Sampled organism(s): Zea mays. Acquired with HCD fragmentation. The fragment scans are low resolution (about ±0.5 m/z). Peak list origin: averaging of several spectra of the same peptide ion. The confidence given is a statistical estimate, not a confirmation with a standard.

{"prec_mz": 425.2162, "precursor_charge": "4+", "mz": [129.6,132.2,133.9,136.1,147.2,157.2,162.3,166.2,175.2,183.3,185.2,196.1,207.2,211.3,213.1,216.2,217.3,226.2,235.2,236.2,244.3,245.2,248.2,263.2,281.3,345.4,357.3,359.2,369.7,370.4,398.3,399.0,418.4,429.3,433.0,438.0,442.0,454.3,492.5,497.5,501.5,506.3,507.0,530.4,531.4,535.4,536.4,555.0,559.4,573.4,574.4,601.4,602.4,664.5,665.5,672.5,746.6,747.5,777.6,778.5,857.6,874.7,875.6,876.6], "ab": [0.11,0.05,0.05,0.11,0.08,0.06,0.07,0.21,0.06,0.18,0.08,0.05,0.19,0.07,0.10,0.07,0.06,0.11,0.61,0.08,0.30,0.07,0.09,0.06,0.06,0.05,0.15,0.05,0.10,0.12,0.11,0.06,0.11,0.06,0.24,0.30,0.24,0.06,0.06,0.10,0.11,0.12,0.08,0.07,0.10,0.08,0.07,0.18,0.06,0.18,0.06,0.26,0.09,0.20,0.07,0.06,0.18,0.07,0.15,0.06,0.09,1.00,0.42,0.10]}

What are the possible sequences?
1. SC(cam)NEVPHPLYRPTK, 98%

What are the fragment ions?
147.2,y1
345.4,y3
501.5,y4
664.5,y5
777.6,y6
874.7,y7
438.0,y7++
506.3,y8++
555.0,y9++
497.5,y8-H2O++
248.2,y2 or b2
136.1,immonium Y
665.5,y5 iso1
778.5,y6 iso1
875.6,y7 iso1

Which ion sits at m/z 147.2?
Assignment for m/z 147.2: y1, i.e. the last residue (K), charge 1+.

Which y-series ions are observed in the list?
y1, y3, y4, y5, y6, y7, y8 and y9.

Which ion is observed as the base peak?
m/z 874.7 is y7: the last 7 residues (PLYRPTK), charge 1+.